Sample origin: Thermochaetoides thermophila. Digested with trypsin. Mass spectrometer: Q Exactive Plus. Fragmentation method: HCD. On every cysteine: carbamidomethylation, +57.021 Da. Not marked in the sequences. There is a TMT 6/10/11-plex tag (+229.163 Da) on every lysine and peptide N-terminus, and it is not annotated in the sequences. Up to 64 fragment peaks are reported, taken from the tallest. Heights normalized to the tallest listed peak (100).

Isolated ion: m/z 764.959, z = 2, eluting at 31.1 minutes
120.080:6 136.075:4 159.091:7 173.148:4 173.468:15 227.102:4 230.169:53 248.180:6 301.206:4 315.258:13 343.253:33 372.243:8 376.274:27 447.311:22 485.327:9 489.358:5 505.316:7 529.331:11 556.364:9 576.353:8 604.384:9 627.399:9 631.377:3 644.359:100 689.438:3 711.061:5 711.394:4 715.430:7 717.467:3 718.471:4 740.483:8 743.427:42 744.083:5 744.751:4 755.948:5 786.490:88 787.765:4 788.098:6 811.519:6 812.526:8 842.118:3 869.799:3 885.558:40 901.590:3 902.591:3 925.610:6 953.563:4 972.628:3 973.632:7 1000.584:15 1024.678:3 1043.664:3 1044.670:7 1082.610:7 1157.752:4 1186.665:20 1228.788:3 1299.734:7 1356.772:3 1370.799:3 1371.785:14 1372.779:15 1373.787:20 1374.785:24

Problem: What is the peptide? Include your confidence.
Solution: LWDVPLEAK, 99%

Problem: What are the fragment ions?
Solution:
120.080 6 n/a
136.075 4 n/a
159.091 7 imm(W)
173.148 4 n/a
173.468 15 n/a
227.102 4 n/a
230.169 53 tag ion
248.180 6 n/a
301.206 4 n/a
315.258 13 a1
343.253 33 b1
372.243 8 n/a
376.274 27 y1
447.311 22 y2
485.327 9 n/a
489.358 5 n/a
505.316 7 n/a
529.331 11 b2
556.364 9 n/a
576.353 8 y3
604.384 9 n/a
627.399 9 n/a
631.377 3 n/a
644.359 100 b3
689.438 3 y4
711.061 5 n/a
711.394 4 n/a
715.430 7 a4
717.467 3 n/a
718.471 4 n/a
740.483 8 n/a
743.427 42 b4
744.083 5 n/a
744.751 4 n/a
755.948 5 parent-18(2+)
786.490 88 y5
787.765 4 n/a
788.098 6 n/a
811.519 6 n/a
812.526 8 n/a
842.118 3 n/a
869.799 3 n/a
885.558 40 y6
901.590 3 n/a
902.591 3 n/a
925.610 6 n/a
953.563 4 b6
972.628 3 n/a
973.632 7 n/a
1000.584 15 y7
1024.678 3 n/a
1043.664 3 n/a
1044.670 7 n/a
1082.610 7 b7
1157.752 4 n/a
1186.665 20 y8
1228.788 3 n/a
1299.734 7 n/a
1356.772 3 n/a
1370.799 3 n/a
1371.785 14 n/a
1372.779 15 n/a
1373.787 20 n/a
1374.785 24 n/a